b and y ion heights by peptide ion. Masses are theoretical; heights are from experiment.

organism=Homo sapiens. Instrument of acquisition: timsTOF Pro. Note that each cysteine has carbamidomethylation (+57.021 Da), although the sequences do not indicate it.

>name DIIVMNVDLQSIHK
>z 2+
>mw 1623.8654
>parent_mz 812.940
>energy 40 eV
484.288=93 "y4"
612.346=100 "y5"
840.457=9 "y7"
1053.569=75 "y9"
1184.609=72 "y10"
1283.678=79 "y11"
1396.762=51 "y12"
$$$$

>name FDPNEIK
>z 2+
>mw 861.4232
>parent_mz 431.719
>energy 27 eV
260.197=53 "y2"
389.239=100 "y3"
503.282=32 "y4"
600.335=65 "y5"
715.362=59 "y6"
$$$$

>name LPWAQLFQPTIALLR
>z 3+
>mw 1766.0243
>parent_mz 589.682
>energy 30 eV
401.287=49 "y3"
472.324=60 "y4"
585.408=69 "y5"
596.319=52 "b5"
686.456=78 "y6"
709.403=100 "b6"
783.509=94 "y7"
1182.631=23 "b10"
$$$$

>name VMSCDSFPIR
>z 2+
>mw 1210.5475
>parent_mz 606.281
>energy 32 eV
318.148=29 "b3"
385.256=54 "y3"
532.324=41 "y4"
619.356=54 "y5"
734.383=35 "y6"
827.306=41 "b7"
894.414=66 "y7"
981.446=100 "y8"
1112.486=49 "y9"
$$$$

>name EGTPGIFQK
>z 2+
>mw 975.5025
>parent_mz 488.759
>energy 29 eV
422.240=95 "y3"
535.324=62 "y4"
555.277=100 "b6"
592.345=17 "y5"
689.398=28 "y6"
790.446=19 "y7"
847.467=39 "y8"
$$$$

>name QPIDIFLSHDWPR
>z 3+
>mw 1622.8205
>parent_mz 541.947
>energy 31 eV
399.188=93 "y6++"
458.251=83 "y3"
529.264=90 "y8++"
573.278=68 "y4"
710.337=73 "y5"
797.369=75 "y6"
910.453=77 "y7"
1057.521=100 "y8"
1285.632=55 "y10"
$$$$

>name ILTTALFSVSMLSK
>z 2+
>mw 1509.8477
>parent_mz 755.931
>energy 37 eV
565.301=36 "y5"
751.402=100 "y7"
760.460=58 "b7"
1183.639=50 "y11"
1284.687=35 "y12"
$$$$

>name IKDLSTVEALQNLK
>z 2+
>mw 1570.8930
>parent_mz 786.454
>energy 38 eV
242.186=39 "b2"
260.197=37 "y2"
357.213=49 "b3"
374.240=54 "y3"
470.297=43 "b4"
502.298=70 "y4"
557.329=46 "b5"
615.382=46 "y5"
658.377=56 "b6"
686.420=28 "y6"
757.445=33 "b7"
815.462=41 "y7"
886.488=45 "b8"
914.531=50 "y8"
957.525=19 "b9"
1015.578=36 "y9"
1070.609=37 "b10"
1102.610=42 "y10"
1215.694=49 "y11"
1312.711=33 "b12"
1330.721=100 "y12"
$$$$

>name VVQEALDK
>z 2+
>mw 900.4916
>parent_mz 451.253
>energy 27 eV
262.140=17 "y2"
375.224=16 "y3"
446.261=20 "y4"
456.245=21 "b4"
575.304=24 "y5"
703.362=100 "y6"
802.430=25 "y7"
$$$$

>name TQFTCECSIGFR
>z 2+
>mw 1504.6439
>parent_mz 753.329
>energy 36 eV
379.209=100 "y3"
478.230=49 "b4"
579.325=77 "y5"
638.260=58 "b5"
739.356=58 "y6"
767.303=59 "b6"
1028.429=13 "y8"
1129.476=39 "y9"
1276.545=58 "y10"
$$$$

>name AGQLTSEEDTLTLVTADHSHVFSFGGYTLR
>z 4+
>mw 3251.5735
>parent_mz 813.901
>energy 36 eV
257.124=33 "b3"
370.208=40 "b4"
389.251=36 "y3"
471.256=40 "b5"
524.267=47 "y9++"
552.314=33 "y4"
558.288=37 "b6"
642.330=49 "y11++"
666.357=35 "y6"
754.376=53 "y13++"
811.889=55 "y14++"
813.425=68 "y7"
816.373=17 "b8"
847.408=29 "y15++"
897.932=100 "y16++"
900.457=68 "y8"
931.400=40 "b9"
941.955=24 "b18++"
947.466=18 "y17++"
1004.008=32 "y18++"
1032.448=32 "b10"
1047.526=90 "y9"
1054.000=35 "b20++"
1054.532=50 "y19++"
1111.074=33 "y20++"
1146.594=35 "y10"
1161.598=44 "y21++"
1219.111=18 "y22++"
1283.632=41 "y23++"
1283.653=24 "y11"
1442.193=14 "y26++"
$$$$

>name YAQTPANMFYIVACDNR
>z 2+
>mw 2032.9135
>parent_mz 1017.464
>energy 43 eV
289.162=63 "y2"
363.166=66 "b3"
464.214=55 "b4"
561.267=55 "b5"
564.219=39 "y4"
635.257=17 "y5"
734.325=45 "y6"
746.347=32 "b7"
847.409=100 "y7"
877.387=49 "b8"
1010.472=51 "y8"
1024.456=25 "b9"
1157.541=35 "y9"
1570.714=17 "y13"
$$$$

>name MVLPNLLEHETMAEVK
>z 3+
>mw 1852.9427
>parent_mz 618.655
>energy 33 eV
537.250=76 "y9++"
650.334=50 "y11++"
707.356=62 "y12++"
755.882=100 "y13++"
807.392=12 "y7"
812.424=39 "y14++"
944.451=69 "y8"
1073.493=44 "y9"
1186.577=36 "y10"
$$$$